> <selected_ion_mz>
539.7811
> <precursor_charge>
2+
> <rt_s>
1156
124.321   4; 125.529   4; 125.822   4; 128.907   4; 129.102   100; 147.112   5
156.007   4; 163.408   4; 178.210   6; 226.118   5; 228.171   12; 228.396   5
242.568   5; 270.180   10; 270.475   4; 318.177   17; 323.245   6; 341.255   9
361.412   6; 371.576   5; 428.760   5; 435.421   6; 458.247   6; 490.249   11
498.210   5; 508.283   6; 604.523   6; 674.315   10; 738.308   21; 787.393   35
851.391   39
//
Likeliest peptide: VKLTM(+15.99)GDGNK (99%)
Calculated monoisotopic mass: 1077.5488 Da | Precursor mass error: -1.1 ppm | Bond coverage: 5 of 9 | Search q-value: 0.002 | Measured neutral mass: 1077.548 Da | Order not shown by the fragments: T4-D7, G8-N9
Ions assigned: y1 at 147.112; y3 at 318.177; y7 at 738.308; y8 at 851.391; y9²⁺ at 490.249; b2 at 228.171; b3 at 341.255; y1-H2O at 129.102; y7-CH4SO at 674.315; y8-CH4SO at 787.393; y9-CH4SO²⁺ at 458.247; b3-H2O at 323.245

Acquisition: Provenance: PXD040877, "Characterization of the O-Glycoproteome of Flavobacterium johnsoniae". Taxonomy: Flavobacterium johnsoniae UW101. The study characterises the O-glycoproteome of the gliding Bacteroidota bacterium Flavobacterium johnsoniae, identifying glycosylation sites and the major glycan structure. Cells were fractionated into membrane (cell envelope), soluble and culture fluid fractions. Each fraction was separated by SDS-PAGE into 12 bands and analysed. Conditions of this sample: strain: UW101; extract: SDS-PAGE gel bands, trypsin digest. Digested with trypsin. The mass spectrometer used for acquisition was Orbitrap Fusion Lumos.